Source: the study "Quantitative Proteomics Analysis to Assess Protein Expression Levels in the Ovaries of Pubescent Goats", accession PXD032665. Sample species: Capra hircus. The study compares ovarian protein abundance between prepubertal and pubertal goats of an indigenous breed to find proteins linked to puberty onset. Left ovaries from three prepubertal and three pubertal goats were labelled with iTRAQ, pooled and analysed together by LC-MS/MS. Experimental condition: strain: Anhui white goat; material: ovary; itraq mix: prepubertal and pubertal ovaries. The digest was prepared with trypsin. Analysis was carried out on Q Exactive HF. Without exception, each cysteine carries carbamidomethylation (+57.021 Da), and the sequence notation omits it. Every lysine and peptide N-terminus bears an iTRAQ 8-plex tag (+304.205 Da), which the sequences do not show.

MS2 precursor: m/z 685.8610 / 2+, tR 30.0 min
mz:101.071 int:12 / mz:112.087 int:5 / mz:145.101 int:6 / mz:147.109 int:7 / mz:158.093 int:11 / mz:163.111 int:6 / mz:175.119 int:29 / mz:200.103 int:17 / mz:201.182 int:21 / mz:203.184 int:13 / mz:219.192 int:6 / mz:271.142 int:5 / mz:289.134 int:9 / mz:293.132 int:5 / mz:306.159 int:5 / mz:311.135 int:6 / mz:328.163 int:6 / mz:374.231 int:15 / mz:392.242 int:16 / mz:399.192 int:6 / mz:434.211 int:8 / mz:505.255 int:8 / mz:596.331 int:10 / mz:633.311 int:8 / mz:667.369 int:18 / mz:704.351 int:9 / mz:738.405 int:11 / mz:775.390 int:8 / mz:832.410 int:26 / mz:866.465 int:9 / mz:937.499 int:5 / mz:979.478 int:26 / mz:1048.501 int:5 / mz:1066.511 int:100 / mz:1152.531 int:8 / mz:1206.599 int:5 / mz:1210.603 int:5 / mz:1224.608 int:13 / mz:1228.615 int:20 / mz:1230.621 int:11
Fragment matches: y1 +R (175.119); y2 +M (306.159); y3 +Q (434.211); y4 +A (505.255); y5 +Q (633.311); y6 +A (704.351); y7 +A (775.390); y8 +G (832.410); y9 +F (979.478); b1 +S (392.242); b3 +FG (596.331); b4 +A (667.369); b5 +A (738.405); b6 +Q (866.465); b7 +A (937.499); y1-NH3 (158.093); y2-NH3 (289.134); int AQ (200.103); int QAQ (328.163); imm Q (101.071); imm R-NH3 (112.087)
Assignment: SFGAAQAQMR
ID confidence: almost certain
Chemical formula: C51[13C]7H95N18[15N]O17S | Mass error: -0.3 ppm | Backbone bonds with an ion: 9 of 9 | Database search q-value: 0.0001 | Source protein: Protein PML (PML, A0A8C2P6G4) | Residues whose order the peaks leave open: none